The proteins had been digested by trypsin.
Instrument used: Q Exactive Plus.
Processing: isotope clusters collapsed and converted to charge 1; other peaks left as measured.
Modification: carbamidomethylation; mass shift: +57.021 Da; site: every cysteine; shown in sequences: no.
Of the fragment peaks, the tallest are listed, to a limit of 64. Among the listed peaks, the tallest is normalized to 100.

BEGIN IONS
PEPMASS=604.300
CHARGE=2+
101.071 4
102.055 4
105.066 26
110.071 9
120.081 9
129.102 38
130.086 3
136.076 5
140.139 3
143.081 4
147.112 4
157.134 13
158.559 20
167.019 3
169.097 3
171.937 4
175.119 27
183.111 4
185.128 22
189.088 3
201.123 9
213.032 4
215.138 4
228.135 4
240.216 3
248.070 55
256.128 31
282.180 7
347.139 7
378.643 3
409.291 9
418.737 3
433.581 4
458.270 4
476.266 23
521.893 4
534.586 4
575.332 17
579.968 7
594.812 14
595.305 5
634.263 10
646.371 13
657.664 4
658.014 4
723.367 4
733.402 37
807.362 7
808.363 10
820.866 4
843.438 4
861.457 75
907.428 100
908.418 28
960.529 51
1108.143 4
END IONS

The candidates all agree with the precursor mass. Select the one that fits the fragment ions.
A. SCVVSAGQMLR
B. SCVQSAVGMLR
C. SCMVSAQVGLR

Answer B: SCVQSAVGMLR.

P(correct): 0.99
Peak labels: immonium Q at 101.071, y1 at 175.119, int(VQ) at 228.135, b2 at 248.070, b3 at 347.139, y4 at 476.266, y5 at 575.332, y6 at 646.371, y7 at 733.402, y8 at 861.457, y9 at 960.529